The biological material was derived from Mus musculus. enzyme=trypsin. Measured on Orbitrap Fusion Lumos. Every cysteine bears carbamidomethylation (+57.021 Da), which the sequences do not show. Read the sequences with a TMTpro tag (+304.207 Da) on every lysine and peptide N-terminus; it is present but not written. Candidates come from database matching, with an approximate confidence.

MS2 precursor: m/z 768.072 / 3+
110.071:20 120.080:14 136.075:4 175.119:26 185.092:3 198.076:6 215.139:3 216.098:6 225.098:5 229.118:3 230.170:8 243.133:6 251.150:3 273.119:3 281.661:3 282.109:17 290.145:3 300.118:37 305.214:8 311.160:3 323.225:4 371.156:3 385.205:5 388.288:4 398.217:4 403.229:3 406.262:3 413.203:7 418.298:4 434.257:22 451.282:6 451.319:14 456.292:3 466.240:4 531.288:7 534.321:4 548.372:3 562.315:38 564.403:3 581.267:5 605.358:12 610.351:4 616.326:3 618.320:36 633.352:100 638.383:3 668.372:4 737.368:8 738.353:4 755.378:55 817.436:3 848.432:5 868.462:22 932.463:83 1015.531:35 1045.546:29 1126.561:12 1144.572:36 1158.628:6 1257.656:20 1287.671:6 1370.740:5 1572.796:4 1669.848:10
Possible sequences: {"EQAPSDLLEFLHSQIDR": 0.99}
Modifications: only the fixed ones
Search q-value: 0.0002
Protein match: Chondroitin sulfate N-acetylgalactosaminyltransferase 2 (Csgalnact2, Q8C1F4)
Species: Mus musculus
Neutral mass: 2301.194 Da
Residues the ladder does not order: none
Annotated peaks: imm H at 110.071 | imm F at 120.080 | y1 at 175.119 | int. PS at 185.092 | int. LE-CO at 215.139 | int. SQ at 216.098 | int. HS at 225.098 | int. DL at 229.118 | int. LE at 243.133 | int. LH at 251.150 | y2-NH3 at 273.119 | int. PSD-H2O at 282.109 | y2 at 290.145 | int. PSD at 300.118 | tag ion at 305.214 | int. APSD at 371.156 | int. FLH at 398.217 | y3 at 403.229 | a1 at 406.262 | int. PSDL at 413.203 | b1 at 434.257 | int. LHSQ at 466.240 | y4 at 531.288 | a2 at 534.321 | b2 at 562.315 | a3 at 605.358 | b3-NH3 at 616.326 | y5 at 618.320 | b3 at 633.352 | y6-H2O at 737.368 | y6-NH3 at 738.353 | y6 at 755.378 | b5 at 817.436 | y7 at 868.462 | b6 at 932.463 | y8 at 1015.531 | b7 at 1045.546 | y9-H2O at 1126.561 | y9 at 1144.572 | b8 at 1158.628 | y10 at 1257.656 | b9 at 1287.671 | y11 at 1370.740 | y13 at 1572.796 | y14 at 1669.848